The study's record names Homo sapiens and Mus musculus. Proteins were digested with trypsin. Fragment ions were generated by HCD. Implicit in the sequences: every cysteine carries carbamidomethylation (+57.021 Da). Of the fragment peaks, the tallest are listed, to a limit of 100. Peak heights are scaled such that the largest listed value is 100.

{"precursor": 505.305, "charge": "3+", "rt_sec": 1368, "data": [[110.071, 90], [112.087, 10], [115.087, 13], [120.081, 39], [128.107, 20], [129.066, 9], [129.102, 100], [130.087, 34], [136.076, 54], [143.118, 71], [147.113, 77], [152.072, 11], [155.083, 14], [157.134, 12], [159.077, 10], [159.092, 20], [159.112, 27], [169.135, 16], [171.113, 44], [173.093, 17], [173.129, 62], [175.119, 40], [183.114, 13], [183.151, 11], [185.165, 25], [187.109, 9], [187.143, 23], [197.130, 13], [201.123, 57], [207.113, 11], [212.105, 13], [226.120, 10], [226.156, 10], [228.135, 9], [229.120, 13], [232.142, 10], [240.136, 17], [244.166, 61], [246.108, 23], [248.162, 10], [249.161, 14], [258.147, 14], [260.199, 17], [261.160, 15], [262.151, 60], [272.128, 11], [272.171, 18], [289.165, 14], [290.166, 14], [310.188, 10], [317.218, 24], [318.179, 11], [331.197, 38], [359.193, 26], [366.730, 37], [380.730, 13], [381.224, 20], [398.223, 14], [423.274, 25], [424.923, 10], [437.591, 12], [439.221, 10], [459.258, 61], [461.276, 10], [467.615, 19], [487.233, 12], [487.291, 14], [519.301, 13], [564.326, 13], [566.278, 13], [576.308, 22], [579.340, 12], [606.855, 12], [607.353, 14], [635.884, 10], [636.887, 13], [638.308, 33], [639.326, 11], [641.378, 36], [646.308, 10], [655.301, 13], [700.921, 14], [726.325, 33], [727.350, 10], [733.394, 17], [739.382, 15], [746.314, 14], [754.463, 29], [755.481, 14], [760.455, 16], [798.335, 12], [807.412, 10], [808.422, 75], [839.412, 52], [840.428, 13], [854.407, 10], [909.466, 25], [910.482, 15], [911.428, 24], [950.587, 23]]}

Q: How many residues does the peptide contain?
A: Its length is 14 residues.

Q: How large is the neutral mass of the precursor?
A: 1512.893 Da [(m/z − 1.00728) × 3].

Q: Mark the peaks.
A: 110.071 -> immonium H | 120.081 -> immonium F | 129.102 -> y1-H2O | 130.087 -> y1-NH3 | 143.118 -> a2 | 147.113 -> y1 | 171.113 -> b2 | 226.156 -> y2-H2O | 244.166 -> y2 | 331.197 -> b7++ | 380.730 -> b8++ | 381.224 -> y3 | 398.223 -> internal FLH | 424.923 -> y11+++ | 467.615 -> y13+++ | 564.326 -> b6 | 635.884 -> b12++ | 636.887 -> y11++ | 641.378 -> y5 | 700.921 -> y13++ | 754.463 -> y6 | 760.455 -> b8 | 950.587 -> y8

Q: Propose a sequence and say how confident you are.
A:
1. IGAHGKPVIFLHPK: secure, 99%